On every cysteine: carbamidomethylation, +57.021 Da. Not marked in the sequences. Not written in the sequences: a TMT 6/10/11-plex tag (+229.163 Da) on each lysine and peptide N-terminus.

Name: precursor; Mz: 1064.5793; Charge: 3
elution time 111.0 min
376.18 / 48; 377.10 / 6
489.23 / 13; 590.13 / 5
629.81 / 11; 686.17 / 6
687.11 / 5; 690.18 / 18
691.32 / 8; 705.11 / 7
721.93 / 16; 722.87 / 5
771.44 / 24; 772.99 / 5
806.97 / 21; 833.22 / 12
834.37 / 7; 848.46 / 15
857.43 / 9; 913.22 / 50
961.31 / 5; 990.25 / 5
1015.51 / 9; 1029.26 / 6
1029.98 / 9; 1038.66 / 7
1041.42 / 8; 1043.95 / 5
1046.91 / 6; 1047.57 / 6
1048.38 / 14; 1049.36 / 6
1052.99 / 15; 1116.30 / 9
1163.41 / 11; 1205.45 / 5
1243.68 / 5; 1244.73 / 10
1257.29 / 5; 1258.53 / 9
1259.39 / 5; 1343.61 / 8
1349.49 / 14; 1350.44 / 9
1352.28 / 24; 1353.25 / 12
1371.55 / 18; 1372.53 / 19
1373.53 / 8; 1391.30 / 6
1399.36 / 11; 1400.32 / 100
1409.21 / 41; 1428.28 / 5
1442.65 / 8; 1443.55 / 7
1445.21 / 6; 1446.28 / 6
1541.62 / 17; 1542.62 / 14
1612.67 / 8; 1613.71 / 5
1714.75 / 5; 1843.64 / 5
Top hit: LFTVPSEALAIAVATEWDSQQDTIK - 0.99
Modifications: only the fixed ones
Chemical formula: C139[13C]8H233N31[15N]2O45
Theoretical neutral mass: 3190.7167 Da
Precursor error: -0.2 ppm
From protein: ATP synthase mitochondrial F1 complex assembly factor 2 (Atpaf2, Q91YY4)
Residues: 78-102
Organism: Mus musculus
Peaks accounted for:
y1 376.18
y1 isotope 377.10
y2 489.23
y3 590.13
b10++ 629.81
b4 690.18
b4 isotope 691.32
y4 705.11
b12++ 721.93
b13++ 771.44
b14++ 806.97
y5 833.22
y5 isotope 834.37
b15-H2O++ 848.46
b15++ 857.43
b16-H2O++ 913.22
y6 961.31
b17++ 1015.51
y7 1048.38
y7 isotope 1049.36
b19++ 1116.30
y8 1163.41
b10 1258.53
b10 isotope 1259.39
y9 1349.49
y9 isotope 1350.44
b23++ 1352.28
b11 1371.55
b11 isotope 1372.53
b24++ 1409.21
b12 1442.65
b12 isotope 1443.55
b13 1541.62
b13 isotope 1542.62
b14 1612.67
b14 isotope 1613.71

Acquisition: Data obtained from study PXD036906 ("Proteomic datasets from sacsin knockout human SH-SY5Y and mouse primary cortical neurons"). The origin of the sample is Mus musculus. Protein cleavage by trypsin. Fragmentation type: CID. MS2 resolution: low (0.5 m/z tolerance).